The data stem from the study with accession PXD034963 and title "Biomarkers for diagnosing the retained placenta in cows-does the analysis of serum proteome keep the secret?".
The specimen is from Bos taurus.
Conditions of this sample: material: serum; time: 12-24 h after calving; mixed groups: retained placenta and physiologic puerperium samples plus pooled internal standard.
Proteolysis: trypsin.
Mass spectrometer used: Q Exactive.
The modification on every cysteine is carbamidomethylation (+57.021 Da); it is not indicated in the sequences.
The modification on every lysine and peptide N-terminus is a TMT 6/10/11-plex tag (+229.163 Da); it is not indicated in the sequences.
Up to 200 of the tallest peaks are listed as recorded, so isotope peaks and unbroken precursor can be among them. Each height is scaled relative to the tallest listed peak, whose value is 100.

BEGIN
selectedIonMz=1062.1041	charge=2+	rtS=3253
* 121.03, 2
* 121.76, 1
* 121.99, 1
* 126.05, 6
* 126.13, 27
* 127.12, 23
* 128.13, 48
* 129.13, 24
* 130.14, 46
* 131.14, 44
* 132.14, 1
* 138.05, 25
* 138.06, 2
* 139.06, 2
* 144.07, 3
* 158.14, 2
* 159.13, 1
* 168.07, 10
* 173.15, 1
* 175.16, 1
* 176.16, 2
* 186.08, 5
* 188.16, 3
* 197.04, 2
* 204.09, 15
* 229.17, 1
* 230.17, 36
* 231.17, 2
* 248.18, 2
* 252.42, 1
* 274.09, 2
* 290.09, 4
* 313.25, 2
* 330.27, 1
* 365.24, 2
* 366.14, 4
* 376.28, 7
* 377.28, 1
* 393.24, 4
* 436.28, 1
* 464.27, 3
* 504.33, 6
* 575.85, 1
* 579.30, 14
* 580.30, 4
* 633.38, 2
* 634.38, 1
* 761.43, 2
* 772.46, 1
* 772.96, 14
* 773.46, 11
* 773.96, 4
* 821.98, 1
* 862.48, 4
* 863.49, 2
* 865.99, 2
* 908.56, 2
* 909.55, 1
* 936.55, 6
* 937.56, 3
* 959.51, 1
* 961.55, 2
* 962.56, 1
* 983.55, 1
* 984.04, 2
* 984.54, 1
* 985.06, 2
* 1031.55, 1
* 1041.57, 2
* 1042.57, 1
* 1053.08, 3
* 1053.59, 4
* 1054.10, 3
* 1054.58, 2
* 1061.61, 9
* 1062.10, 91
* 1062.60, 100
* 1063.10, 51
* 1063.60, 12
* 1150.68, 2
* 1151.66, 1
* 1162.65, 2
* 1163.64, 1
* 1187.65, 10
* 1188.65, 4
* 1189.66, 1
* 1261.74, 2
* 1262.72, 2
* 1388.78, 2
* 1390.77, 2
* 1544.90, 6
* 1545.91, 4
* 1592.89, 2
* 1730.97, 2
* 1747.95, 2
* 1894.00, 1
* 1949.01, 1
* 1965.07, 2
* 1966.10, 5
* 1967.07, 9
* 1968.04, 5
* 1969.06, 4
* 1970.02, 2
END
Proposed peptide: YADKPEVTQEQK
Conf.: 0.99
Elemental formula: C86[13C]12H158N19[15N]3O29
Monoisotopic mass: 2122.1879 Da
Error: +2.7 ppm
Explained intensity: 77%
Bonds covered: 10 of 11
Measured neutral mass: 2122.194 Da
Order taken from the database: P5-E6
Fragment assignments:
| m/z | ion |
|---|---|
| 126.13 | reporter ion |
| 127.12 | reporter ion |
| 128.13 | reporter ion |
| 129.13 | reporter ion |
| 130.14 | reporter ion |
| 131.14 | reporter ion |
| 132.14 | reporter ion isotope |
| 230.17 | intact tag |
| 231.17 | intact tag isotope |
| 365.24 | a1+ |
| 376.28 | y1+ |
| 377.28 | y1+ isotope |
| 393.24 | b1+ |
| 436.28 | a2+ |
| 464.27 | b2+ |
| 504.33 | y2+ |
| 579.30 | b3+ |
| 580.30 | b3+ isotope |
| 633.38 | y3+ |
| 634.38 | y3+ isotope |
| 761.43 | y4+ |
| 772.96 | y9++ |
| 773.46 | y9++ isotope |
| 773.96 | y9++ 2nd isotope |
| 862.48 | y5+ |
| 863.49 | y5+ isotope |
| 865.99 | y11++ |
| 908.56 | a4+ |
| 909.55 | a4+ isotope |
| 936.55 | b4+ |
| 961.55 | y6+ |
| 962.56 | y6+ isotope |
| 1062.10 | prec++ |
| 1062.60 | prec++ isotope |
| 1063.10 | prec++ 2nd isotope |
| 1063.60 | prec++ 3rd isotope |
| 1162.65 | b6+ |
| 1187.65 | y8+ |
| 1188.65 | y8+ isotope |
| 1189.66 | y8+ 2nd isotope |
| 1544.90 | y9+ |
| 1545.91 | y9+ isotope |
| 1730.97 | y11+ |